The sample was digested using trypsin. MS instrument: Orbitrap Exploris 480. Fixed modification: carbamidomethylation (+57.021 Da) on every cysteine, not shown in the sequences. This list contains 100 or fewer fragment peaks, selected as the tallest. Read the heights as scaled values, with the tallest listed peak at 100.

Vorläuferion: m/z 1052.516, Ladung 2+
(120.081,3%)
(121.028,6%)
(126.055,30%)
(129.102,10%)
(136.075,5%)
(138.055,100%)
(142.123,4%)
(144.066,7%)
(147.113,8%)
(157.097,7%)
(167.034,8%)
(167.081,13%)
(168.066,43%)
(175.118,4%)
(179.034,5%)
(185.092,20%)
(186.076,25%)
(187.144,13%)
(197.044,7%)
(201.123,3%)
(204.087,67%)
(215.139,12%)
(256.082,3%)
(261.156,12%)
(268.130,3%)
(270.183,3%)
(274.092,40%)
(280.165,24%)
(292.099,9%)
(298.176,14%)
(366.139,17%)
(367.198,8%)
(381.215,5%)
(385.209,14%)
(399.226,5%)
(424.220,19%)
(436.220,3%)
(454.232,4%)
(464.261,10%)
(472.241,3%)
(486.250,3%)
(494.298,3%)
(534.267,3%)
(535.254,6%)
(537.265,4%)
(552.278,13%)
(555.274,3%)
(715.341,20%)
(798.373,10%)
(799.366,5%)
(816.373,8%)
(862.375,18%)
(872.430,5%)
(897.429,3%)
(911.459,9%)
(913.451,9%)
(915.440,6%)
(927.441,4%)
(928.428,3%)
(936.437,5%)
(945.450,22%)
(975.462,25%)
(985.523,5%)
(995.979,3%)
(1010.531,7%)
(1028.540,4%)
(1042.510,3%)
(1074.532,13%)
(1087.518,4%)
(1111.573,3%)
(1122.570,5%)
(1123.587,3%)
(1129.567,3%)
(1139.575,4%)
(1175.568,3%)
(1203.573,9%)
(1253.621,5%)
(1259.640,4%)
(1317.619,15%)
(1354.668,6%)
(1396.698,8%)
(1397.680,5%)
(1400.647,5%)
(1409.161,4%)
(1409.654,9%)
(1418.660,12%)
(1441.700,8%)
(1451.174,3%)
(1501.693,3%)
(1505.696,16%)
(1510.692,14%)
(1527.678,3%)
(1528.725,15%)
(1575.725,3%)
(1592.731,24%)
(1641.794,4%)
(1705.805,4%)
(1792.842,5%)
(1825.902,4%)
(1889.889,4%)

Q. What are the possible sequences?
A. ITPSLSSTNEVLM(ox)YQYNK
Probability correct: 0.99
Close rivals: none

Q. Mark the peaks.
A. y1-H2O+ at 129.102, immonium Y at 136.075, y1+ at 147.113, a2+ at 187.144, b2+ at 215.139, y2+ at 261.156, internal PSL-H2O at 280.165, internal PSL at 298.176, b4-H2O+ at 381.215, internal PSLS at 385.209, b4+ at 399.226, y3+ at 424.220, internal PSLSS at 472.241, b5-H2O+ at 494.298, y4-H2O+ at 534.267, y4-NH3+ at 535.254, y4+ at 552.278, y5+ at 715.341, y6-CH4SO+ at 798.373, y6+ at 862.375, y7-CH4SO+ at 911.459, y16-CH4SO++ at 913.451, y16-H2O++ at 936.437, y16++ at 945.450, y7+ at 975.462, y17++ at 995.979, y8-CH4SO+ at 1010.531, y8+ at 1074.532, b11-H2O+ at 1111.573, b11+ at 1129.567, y9-CH4SO+ at 1139.575, y9+ at 1203.573, y10-CH4SO+ at 1253.621, y10+ at 1317.619, y11-CH4SO+ at 1354.668, y11-H2O+ at 1400.647, y11+ at 1418.660, y12-CH4SO+ at 1441.700, y12+ at 1505.696, y13-CH4SO+ at 1528.725, y13+ at 1592.731, y14+ at 1705.805, y15+ at 1792.842, y16-CH4SO+ at 1825.902, y16+ at 1889.889

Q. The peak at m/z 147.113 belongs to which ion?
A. m/z 147.113 represents y1+, namely the last residue (K), charge 1+.

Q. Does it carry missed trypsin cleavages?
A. Missed cleavages: none.